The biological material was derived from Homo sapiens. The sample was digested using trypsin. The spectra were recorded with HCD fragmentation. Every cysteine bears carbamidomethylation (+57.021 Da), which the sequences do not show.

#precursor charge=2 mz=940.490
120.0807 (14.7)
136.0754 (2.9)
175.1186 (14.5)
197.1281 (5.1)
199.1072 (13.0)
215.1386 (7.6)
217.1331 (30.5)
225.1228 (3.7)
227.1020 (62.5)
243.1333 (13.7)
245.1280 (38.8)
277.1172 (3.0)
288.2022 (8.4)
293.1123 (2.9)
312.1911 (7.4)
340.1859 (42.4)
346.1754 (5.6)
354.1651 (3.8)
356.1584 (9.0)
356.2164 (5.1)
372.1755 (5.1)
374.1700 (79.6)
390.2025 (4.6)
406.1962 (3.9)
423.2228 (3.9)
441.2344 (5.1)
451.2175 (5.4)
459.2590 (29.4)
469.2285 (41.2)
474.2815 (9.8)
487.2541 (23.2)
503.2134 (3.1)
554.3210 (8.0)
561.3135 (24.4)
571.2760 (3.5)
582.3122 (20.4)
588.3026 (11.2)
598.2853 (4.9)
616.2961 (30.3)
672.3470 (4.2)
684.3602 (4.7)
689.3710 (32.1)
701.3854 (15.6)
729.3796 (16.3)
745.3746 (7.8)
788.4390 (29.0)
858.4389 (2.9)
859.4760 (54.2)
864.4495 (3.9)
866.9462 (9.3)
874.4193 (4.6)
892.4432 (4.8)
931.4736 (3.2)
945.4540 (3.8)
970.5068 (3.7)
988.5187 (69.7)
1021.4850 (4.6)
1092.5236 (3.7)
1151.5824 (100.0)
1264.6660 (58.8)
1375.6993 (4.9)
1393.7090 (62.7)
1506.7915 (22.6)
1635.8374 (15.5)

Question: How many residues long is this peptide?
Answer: A total of 15 residues.

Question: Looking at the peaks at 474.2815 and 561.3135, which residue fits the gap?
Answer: Difference 87.0320, in line with serine (S) (residue mass 87.0320).

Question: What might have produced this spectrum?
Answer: FPEIELYEAVQSWLR (high)

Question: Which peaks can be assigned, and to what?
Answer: 1151.5824 = y9; 374.1700 = b3; 988.5187 = y8; 1393.7090 = y11; 227.1020 = PE internal; 1264.6660 = y10; 859.4760 = y7; 340.1859 = PEI internal; 469.2285 = PEIE internal; 245.1280 = b2; 689.3710 = y5; 217.1331 = a2; 616.2961 = b5; 459.2590 = a4; 788.4390 = y6; 561.3135 = y4; 487.2541 = b4; 1506.7915 = y12; 582.3122 = PEIEL internal; 729.3796 = b6; 701.3854 = a6; 1635.8374 = y13; 120.0807 = imm F; 175.1186 = y1; 243.1333 = EI internal; 199.1072 = PE-CO internal; 588.3026 = a5; 474.2815 = y3; 866.9462 = y14²⁺; 356.1584 = b3-H2O; 288.2022 = y2; 745.3746 = PEIELY internal; 215.1386 = EI-CO internal; 346.1754 = a3; 372.1755 = EIE internal; 356.2164 = IEL internal; 598.2853 = b5-H2O; 1375.6993 = y11-H2O; 892.4432 = b7; 1021.4850 = b8; 672.3470 = y5-NH3; 406.1962 = ELY internal; 864.4495 = a7; 354.1651 = EIE-H2O internal; 1092.5236 = b9; 970.5068 = y8-H2O; 225.1228 = EI-H2O internal; 931.4736 = p-H2O²⁺; 858.4389 = y14-NH3²⁺; 136.0754 = imm Y; 293.1123 = YE internal

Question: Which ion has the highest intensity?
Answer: The peak at m/z 1151.5824 is y9: the last 9 residues (YEAVQSWLR), charge 1+.

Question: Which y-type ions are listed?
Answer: y1, y2, y3, y4, y5, y6, y7, y8, y9, y10, y11, y12, y13 and y14.

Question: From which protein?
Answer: Kelch-like protein 15 (KLHL15, Q96M94), residues 192 to 206.

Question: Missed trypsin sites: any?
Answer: Missed cleavages: none.